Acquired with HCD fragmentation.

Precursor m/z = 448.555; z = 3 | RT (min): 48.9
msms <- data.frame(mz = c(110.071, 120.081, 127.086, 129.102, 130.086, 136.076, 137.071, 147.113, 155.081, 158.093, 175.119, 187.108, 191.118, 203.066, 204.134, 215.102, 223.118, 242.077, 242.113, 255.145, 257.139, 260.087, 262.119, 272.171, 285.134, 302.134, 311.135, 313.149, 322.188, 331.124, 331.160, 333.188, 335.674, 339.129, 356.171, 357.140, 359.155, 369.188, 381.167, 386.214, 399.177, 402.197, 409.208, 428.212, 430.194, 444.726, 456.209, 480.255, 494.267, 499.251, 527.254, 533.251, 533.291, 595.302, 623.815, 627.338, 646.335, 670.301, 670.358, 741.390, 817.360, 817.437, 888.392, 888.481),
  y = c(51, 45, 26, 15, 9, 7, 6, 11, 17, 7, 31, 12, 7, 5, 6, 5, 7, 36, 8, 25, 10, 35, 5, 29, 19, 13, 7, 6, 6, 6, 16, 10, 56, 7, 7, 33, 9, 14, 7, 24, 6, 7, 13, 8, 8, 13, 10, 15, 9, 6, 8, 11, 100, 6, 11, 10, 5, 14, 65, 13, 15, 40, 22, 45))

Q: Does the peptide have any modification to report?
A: No modifications to list.

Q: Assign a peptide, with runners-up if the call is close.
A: PGSDVAFHFNPR, 0.99

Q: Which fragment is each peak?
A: H immonium (110.071); F immonium (120.081); a(2)+ (127.086); b(2)-H2O+ (137.071); b(2)+ (155.081); y(1)-NH3+ (158.093); y(1)+ (175.119); int(DV-CO) (187.108); int(SD) (203.066); int(DV) (215.102); int(GSD-H2O) (242.077); b(3)+ (242.113); y(2)-NH3+ (255.145); int(FH-CO) (257.139); int(GSD) (260.087); int(FN) (262.119); y(2)+ (272.171); int(FH) (285.134); int(SDV) (302.134); y(5)++ (335.674); b(4)-H2O+ (339.129); int(AFH) (356.171); b(4)+ (357.140); int(GSDV) (359.155); y(3)-NH3+ (369.188); y(3)+ (386.214); int(HFN) (399.177); y(6)++ (409.208); a(5)+ (428.212); y(7)++ (444.726); b(5)+ (456.209)

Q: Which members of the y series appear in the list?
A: y1, y2, y3, y5, y6 and y7.

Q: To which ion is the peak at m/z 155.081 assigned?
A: m/z 155.081 is labelled b(2)+, which refers to the first 2 residues (PG), charge 1+.

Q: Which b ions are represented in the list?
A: b2, b3, b4 and b5.

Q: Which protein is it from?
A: Galectin-4 (LGALS4, P56470), residues 56 to 67.